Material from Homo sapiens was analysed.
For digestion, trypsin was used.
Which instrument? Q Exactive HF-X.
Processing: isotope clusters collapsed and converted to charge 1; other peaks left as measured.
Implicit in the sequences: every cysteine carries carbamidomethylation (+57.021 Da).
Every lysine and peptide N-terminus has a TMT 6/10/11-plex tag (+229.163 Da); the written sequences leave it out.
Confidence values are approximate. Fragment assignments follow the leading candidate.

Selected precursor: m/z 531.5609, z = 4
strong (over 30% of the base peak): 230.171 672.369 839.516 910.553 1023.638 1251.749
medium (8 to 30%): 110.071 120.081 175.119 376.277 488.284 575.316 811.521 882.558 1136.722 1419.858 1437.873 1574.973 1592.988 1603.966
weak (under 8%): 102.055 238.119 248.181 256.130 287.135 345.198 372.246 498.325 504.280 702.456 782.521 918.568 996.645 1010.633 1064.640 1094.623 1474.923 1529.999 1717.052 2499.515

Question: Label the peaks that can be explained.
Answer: y(1) +R at 175.119, y(4) +AIE at 488.284, y(5) +S at 575.316, y(6) +P at 672.369, b(1) +D at 345.198, b(2) +K at 702.456, b(3) +H at 839.516, b(4) +A at 910.553, b(5) +L at 1023.638, b(6) +L at 1136.722, b(7) +D at 1251.749, y(2)-NH3 at 287.135, a(3) at 811.521, a(4) at 882.558, int. PSA-H2O at 238.119, int. PSA at 256.130, imm E at 102.055, imm H at 110.071, tag ion at 230.171

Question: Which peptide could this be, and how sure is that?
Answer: DKHALLDVTPSAIER
Reliability: 0.99
Other possibilities: nothing close

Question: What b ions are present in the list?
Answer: b1, b2, b3, b4, b5, b6 and b7.

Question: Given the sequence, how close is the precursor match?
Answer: Taking 531.5611 as the calculated m/z, the error equals -0.3 ppm.

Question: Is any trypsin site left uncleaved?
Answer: 1; cleavage was missed after K2.